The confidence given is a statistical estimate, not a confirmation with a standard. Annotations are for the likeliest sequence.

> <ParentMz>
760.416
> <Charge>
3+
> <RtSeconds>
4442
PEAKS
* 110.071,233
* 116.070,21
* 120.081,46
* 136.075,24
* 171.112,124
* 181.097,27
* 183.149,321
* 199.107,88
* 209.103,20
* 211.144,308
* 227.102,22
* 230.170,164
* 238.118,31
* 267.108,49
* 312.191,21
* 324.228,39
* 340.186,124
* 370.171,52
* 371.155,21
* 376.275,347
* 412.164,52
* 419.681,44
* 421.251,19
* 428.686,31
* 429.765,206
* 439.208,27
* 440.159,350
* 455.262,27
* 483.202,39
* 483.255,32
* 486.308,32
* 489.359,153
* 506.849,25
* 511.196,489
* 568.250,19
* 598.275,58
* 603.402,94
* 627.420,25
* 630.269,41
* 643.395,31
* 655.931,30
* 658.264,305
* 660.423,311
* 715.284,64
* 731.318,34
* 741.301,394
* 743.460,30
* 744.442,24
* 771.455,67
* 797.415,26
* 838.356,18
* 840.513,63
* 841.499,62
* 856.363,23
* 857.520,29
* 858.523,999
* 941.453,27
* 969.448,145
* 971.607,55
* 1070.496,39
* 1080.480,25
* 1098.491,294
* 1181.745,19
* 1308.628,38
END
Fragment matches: 376.275 -> y1, 489.359 -> y2, 603.402 -> y3, 660.423 -> y4, 858.523 -> y6, 429.765 -> y6(2+), 971.607 -> y7, 486.308 -> y7(2+), 1181.745 -> y9, 440.159 -> b3, 511.196 -> b4, 658.264 -> b5, 856.363 -> b7, 428.686 -> b7(2+), 969.448 -> b8, 1098.491 -> b9, 598.275 -> b10(2+), 1308.628 -> b11, 643.395 -> y4-17, 743.460 -> y5-18, 744.442 -> y5-17, 840.513 -> y6-18, 841.499 -> y6-17, 421.251 -> y6-17(2+), 741.301 -> b6-18, 371.155 -> b6-18(2+), 838.356 -> b7-18, 419.681 -> b7-18(2+), 1080.480 -> b9-18, 412.164 -> a3, 483.202 -> a4, 630.269 -> a5, 941.453 -> a8, 1070.496 -> a9, 171.112 -> int(TP-28), 181.097 -> int(TP-18), 183.149 -> int(PL-28), 199.107 -> int(TP), 209.103 -> int(HA), 211.144 -> int(PL), 227.102 -> int(EP), 267.108 -> int(EH), 312.191 -> int(TPL), 324.228 -> int(PLL), 340.186 -> int(PLE), 370.171 -> int(PTGN), 483.255 -> int(PTGNL), 110.071 -> immonium H, 120.081 -> immonium F, 230.170 -> tag ion
Proposed sequence: [Acetyl]-MEHAFTPLEPLLPTGNLK[TMT6plex], secure, 99%
Formula: C102[13C]4H168N23[15N]O29S
Calculated mass: 2278.2234 Da
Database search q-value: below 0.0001
Precursor neutral mass: 2278.226 Da
Order taken from the database: M1-H3, T6-P7, P13-T14

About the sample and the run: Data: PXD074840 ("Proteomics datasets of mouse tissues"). Sample source (organism): Mus musculus. Sample details: strain: C57BL/6N; sex: male and female mixed in TMT set. Enzyme used for proteolysis: trypsin. Measured on Orbitrap Exploris 240 (HCD).